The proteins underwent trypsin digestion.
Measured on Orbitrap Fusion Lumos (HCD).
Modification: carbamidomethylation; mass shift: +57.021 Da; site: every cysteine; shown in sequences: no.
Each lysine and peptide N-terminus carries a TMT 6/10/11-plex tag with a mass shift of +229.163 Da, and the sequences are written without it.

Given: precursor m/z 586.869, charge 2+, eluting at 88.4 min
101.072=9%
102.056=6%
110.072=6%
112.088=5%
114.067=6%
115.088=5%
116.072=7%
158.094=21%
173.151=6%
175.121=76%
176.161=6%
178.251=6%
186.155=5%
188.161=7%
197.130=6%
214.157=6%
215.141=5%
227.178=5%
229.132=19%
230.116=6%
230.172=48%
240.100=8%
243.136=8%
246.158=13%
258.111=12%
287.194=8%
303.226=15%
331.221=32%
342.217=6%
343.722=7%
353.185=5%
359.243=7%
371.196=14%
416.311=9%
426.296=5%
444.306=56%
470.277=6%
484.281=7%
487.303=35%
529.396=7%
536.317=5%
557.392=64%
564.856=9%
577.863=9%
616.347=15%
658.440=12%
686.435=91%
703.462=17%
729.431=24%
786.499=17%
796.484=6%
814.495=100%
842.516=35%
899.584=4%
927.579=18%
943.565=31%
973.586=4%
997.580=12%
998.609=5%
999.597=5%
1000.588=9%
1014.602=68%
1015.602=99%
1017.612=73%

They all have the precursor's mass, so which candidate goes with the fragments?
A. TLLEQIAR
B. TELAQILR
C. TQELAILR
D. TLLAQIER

A. Matches (b and y ions) = 14 for A, 4 for B, 4 for C and 8 for D.

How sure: 99%
Peaks accounted for: 101.07 immonium Q; 102.06 immonium E; 112.09 immonium R-NH3; 158.09 y1-NH3; 175.12 y1; 215.14 internal-LE-CO; 227.18 internal-LL; 229.13 y2-NH3; 230.12 internal-EQ-CO; 230.17 intact tag; 240.10 internal-EQ-H2O; 243.14 internal-LE; 246.16 y2; 258.11 internal-EQ; 303.23 a1; 331.22 b1; 342.22 y3-NH3; 353.19 internal-LEQ-H2O; 359.24 y3; 371.20 internal-LEQ; 416.31 a2; 426.30 b2-H2O; 444.31 b2; 470.28 y4-NH3; 484.28 internal-LLEQ; 487.30 y4; 529.40 a3; 557.39 b3; 577.86 precursor-H2O²⁺; 616.35 y5; 658.44 a4; 686.44 b4; 729.43 y6; 786.50 a5; 796.48 b5-H2O; 814.50 b5; 842.52 y7; 899.58 a6; 927.58 b6; 998.61 b7